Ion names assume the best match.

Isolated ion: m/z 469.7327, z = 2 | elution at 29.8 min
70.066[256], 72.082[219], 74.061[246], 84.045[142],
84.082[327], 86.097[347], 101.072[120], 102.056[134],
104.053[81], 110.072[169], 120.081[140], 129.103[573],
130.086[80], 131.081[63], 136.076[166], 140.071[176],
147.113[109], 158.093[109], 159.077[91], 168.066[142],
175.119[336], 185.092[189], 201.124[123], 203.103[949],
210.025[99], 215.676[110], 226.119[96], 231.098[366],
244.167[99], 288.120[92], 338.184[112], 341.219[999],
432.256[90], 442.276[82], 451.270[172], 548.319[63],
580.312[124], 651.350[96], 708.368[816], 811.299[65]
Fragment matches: a1 at 74.061, Imm-E-H2O at 84.045, Imm-L/I at 86.097, Imm-E at 102.056, Imm-Y at 136.076, y1-NH3 at 158.093, y1 at 175.119, a2 at 203.103, b2 at 231.098, b3 at 288.120, y2 at 338.184, y3 at 451.270, y4 at 580.312, y5 at 651.350, y6 at 708.368
Peptide: TEGAELYR, very high, 99%
Mods: none | Elemental formula: C40H63N11O15 | Calculated monoisotopic mass: 937.4505 Da | Precursor mass error: +0.4 ppm | Share of listed intensity explained: 48% | Backbone bonds with an ion: 6 of 7 | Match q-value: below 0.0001 | Organism: Ectocarpus siliculosus | Precursor neutral mass: 937.451 Da | Order not shown by the fragments: T1-E2

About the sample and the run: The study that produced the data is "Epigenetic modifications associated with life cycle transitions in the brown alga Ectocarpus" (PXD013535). Sampled organism(s): Ectocarpus siliculosus. Proteolysis was carried out with trypsin. Spectra were acquired by HCD fragmentation; the instrument was Q Exactive HF-X.